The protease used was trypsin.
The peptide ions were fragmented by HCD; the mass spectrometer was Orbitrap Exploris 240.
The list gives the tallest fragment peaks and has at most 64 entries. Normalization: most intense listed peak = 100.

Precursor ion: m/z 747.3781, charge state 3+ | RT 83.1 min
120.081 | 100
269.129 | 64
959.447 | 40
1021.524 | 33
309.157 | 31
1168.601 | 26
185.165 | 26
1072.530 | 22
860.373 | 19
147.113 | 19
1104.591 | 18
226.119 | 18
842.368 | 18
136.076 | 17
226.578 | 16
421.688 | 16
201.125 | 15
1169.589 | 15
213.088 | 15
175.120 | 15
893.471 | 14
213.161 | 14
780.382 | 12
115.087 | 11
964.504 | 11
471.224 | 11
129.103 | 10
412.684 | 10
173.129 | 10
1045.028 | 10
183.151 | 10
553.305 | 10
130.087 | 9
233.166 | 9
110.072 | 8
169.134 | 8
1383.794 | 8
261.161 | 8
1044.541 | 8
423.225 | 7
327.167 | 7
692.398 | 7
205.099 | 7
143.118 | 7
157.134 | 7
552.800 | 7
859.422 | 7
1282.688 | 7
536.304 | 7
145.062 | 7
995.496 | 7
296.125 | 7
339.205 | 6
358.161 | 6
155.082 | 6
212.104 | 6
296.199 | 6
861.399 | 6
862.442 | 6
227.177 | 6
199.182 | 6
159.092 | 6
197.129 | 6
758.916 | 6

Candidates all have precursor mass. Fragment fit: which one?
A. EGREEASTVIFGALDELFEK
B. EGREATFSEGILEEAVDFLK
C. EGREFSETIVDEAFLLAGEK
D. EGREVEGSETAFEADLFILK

A, sequence EGREEASTVIFGALDELFEK.

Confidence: 0.99
Ions assigned: 147.113 is y_1+, 423.225 is y_3+, 536.304 is y_4+, 780.382 is y_6+, 893.471 is y_7+, 964.504 is y_8+, 1021.524 is y_9+, 1168.601 is y_10+, 860.373 is b_8+, 959.447 is b_9+, 1072.530 is b_10+, 129.103 is y_1-H2O+, 130.087 is y_1-NH3+, 842.368 is b_8-H2O+, 421.688 is b_8-H2O++, 471.224 is b_9-H2O++, 1044.541 is a_10+, 173.129 is int. TV-CO, 185.165 is int. VI-CO, 201.125 is int. TV, 205.099 is int. FG, 213.161 is int. VI, 233.166 is int. IF-CO, 261.161 is int. IF, 358.161 is int. LDE, 120.081 is F immonium